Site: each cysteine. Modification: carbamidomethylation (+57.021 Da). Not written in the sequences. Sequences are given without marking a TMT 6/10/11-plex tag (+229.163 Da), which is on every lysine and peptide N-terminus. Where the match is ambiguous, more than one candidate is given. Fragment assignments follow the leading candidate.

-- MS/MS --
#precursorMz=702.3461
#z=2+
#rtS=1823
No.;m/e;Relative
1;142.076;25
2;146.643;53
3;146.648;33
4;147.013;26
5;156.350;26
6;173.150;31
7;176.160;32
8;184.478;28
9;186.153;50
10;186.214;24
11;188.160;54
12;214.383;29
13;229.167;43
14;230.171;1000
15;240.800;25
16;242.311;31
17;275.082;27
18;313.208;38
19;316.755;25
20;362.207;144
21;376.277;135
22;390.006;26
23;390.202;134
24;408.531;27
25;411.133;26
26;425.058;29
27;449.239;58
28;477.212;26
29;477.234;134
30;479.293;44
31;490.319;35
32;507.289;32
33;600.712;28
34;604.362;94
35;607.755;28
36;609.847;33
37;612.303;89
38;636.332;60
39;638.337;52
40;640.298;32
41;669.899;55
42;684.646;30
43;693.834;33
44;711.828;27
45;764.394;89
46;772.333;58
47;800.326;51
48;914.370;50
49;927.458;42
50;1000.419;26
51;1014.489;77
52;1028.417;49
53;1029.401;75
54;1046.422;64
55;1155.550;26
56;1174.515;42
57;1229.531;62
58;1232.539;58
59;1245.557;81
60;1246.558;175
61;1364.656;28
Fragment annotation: 230.17 [whole tag]; 362.21 [a1]; 376.28 [y1]; 390.20 [b1]; 477.23 [b2]; 604.36 [y3]; 764.39 [y4]; 612.30 [a3]; 1014.49 [y6]; 449.24 [a2]; 772.33 [a4]; 800.33 [b4]; 914.37 [b5]; 1028.42 [b6]; 927.46 [y5]; 490.32 [y2]; 693.83 [precursor-17^2+]; 640.30 [b3]; 1000.42 [a6]; 411.13 [internal-SYC]
Candidate sequences:
1. CSYCNNK: secure
Calculated mass: 1402.6739 Da | Mass error: +2.7 ppm | Matched intensity: 58% | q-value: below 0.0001 | From protein: LIM domain and actin-binding protein 1 (Lima1, Q9ERG0) | Position in protein: 415-421 | Protein's organism: Mus musculus | Observed mass: 1402.678 Da

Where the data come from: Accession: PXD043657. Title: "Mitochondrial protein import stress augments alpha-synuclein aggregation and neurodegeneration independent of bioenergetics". Sampled organism(s): Mus musculus. The sample: material: spinal cord, Triton X-100 insoluble fraction; extract: 0.5% Triton X-100 insoluble fraction. Proteolytic enzyme: trypsin. Acquisition was done on Orbitrap Fusion Lumos.